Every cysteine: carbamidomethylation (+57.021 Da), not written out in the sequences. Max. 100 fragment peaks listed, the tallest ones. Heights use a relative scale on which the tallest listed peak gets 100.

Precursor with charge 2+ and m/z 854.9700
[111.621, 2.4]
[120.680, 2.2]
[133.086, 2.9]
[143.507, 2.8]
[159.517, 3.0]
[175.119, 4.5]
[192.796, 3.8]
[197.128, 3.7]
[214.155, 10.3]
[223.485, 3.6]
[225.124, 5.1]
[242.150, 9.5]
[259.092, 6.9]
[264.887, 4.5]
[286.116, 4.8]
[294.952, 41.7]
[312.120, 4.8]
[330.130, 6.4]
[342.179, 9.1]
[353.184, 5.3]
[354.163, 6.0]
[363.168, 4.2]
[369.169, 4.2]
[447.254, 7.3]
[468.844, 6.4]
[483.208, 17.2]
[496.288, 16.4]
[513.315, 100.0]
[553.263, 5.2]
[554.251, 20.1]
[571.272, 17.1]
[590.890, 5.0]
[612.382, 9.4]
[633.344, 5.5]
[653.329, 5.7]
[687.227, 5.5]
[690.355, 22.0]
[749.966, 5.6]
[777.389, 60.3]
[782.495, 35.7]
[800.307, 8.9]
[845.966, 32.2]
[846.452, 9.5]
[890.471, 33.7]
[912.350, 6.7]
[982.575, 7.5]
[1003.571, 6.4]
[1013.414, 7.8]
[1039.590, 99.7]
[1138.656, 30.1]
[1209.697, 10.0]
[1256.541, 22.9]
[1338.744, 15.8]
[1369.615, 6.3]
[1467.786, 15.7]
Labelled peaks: 175.119 is y1, 197.128 is internal-VP, 214.155 is a2, 225.124 is b2-17, 242.150 is b2, 259.092 is internal-EE, 312.120 is internal-EEA-18, 330.130 is internal-EEA, 353.184 is b3-18, 354.163 is b3-17, 483.208 is b4-17, 496.288 is y4-17, 513.315 is y4, 553.263 is b5-18, 554.251 is b5-17, 571.272 is b5, 612.382 is y5, 782.495 is y7, 845.966 is parent-18^2+, 846.452 is parent-17^2+, 982.575 is y9, 1039.590 is y10, 1138.656 is y11, 1209.697 is y12, 1338.744 is y13, 1467.786 is y14
Assignment: QLEEAVGEAGLVPQLR, near certain, 99%
Calculated monoisotopic mass: 1707.9155 Da | Matched intensity: 62% | Bond coverage: 10 of 15 | From protein: tRNA (34-2'-O)-methyltransferase regulator WDR6 (WDR6, Q9NNW5) | Location: 1018-1033 | Protein's organism: Homo sapiens | Measured neutral mass: 1707.925 Da

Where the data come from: Taxonomy: Homo sapiens. Fragmentation by HCD.